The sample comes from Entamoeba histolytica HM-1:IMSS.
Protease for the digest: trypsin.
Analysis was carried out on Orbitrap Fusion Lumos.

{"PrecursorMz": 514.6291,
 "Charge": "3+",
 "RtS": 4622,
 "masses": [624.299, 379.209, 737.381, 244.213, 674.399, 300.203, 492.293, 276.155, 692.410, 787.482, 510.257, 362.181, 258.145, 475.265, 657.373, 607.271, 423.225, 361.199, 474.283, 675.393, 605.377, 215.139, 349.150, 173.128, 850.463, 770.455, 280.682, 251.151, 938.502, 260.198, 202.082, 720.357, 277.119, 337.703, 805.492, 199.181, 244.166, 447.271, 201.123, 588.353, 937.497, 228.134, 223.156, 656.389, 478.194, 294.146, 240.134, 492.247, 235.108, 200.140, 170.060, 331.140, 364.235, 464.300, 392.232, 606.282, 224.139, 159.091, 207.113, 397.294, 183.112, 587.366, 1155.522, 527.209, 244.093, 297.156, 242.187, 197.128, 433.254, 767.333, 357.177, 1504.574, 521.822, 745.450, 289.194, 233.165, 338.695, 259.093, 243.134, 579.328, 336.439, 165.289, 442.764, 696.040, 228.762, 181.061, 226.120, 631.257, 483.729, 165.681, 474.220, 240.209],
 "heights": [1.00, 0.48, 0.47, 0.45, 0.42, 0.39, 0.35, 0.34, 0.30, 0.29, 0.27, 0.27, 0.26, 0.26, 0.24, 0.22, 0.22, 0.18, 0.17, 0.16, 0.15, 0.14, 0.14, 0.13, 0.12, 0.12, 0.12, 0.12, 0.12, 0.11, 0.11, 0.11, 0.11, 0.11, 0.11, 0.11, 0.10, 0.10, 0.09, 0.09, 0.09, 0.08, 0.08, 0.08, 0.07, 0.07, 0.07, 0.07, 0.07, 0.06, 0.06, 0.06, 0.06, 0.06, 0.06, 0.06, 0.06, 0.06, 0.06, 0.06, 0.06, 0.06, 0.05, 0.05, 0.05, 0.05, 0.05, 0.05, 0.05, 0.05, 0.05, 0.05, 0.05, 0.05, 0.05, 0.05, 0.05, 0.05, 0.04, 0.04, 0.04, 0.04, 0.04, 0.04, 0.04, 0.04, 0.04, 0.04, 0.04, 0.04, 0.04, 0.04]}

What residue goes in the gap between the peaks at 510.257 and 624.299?
The difference is 114.042, which corresponds to asparagine (N), residue mass 114.043.

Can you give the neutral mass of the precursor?
Applying (m/z − 1.00728) × 3 yields 1540.865 Da.

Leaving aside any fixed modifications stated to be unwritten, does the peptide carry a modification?
No reportable modification.

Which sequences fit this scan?
QLHIISLINSFEK [99%]

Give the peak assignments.
173.128 IS-CO internal, 183.112 IS-H2O internal, 200.140 IN-CO internal, 201.123 IS internal, 202.082 NS internal, 207.113 SF-CO internal, 223.156 LH-CO internal, 224.139 b2-H2O, 228.134 IN internal, 235.108 SF internal, 251.151 LH internal, 258.145 y2-H2O, 276.155 y2, 277.119 FE internal, 331.140 NSF-H2O internal, 337.703 b6-H2O++, 349.150 NSF internal, 361.199 b3-H2O, 362.181 b3-NH3, 364.235 LHI internal, 379.209 b3, 423.225 y3, 464.300 a4, 474.283 b4-H2O, 475.265 b4-NH3, 478.194 NSFE internal, 492.247 y4-H2O, 492.293 b4, 510.257 y4, 587.366 b5-H2O, 588.353 b5-NH3, 605.377 b5, 606.282 y5-H2O, 607.271 y5-NH3, 624.299 y5, 674.399 b6-H2O, 692.410 b6, 720.357 y6-NH3, 737.381 y6, 787.482 b7-H2O, 805.492 b7, 850.463 y7, 937.497 y8

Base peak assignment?
That's y5 at m/z 624.299, in other words the last 5 residues (NSFEK), charge 1+.

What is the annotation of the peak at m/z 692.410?
m/z 692.410 is labelled b6, which refers to the first 6 residues (QLHIIS), charge 1+.